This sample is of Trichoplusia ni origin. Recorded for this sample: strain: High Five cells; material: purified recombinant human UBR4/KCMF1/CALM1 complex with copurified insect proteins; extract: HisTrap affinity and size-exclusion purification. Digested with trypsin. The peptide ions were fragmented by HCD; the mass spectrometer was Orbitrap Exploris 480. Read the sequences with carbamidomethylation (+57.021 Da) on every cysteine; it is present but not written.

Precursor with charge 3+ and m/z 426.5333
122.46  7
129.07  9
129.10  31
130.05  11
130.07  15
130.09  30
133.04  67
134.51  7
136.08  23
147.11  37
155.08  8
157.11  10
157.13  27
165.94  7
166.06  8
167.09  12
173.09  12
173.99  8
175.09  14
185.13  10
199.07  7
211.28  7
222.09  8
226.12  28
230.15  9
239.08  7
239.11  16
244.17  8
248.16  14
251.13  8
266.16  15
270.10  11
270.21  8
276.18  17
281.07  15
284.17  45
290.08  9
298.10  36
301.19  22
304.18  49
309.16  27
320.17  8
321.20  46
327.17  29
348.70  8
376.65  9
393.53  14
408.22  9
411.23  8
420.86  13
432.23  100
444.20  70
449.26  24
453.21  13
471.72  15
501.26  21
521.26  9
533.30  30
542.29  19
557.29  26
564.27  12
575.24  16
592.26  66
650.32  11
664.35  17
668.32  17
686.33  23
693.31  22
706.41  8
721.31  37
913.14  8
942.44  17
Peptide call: RFQCEICHK (almost certain, 99%)
Molecular formula: C53H84N18O15S2
Intensity explained: 48%
Bond coverage: 7 of 8
Species: Trichoplusia ni
Order not fixed by the main ion series: R1-F2
Fragment ions: y1 = 147.11 | y2 = 284.17 | y3 = 444.20 | y4 = 557.29 | y5 = 686.33 | b2 = 304.18 | b3 = 432.23 | b4 = 592.26 | b5 = 721.31 | y1-H2O = 129.10 | y1-NH3 = 130.09 | y2-H2O = 266.16 | y5-H2O = 668.32 | b4-NH3 = 575.24 | a2 = 276.18 | a4 = 564.27 | a5 = 693.31 | precursor-NH3³⁺ = 420.86 | C(cam) immonium = 133.04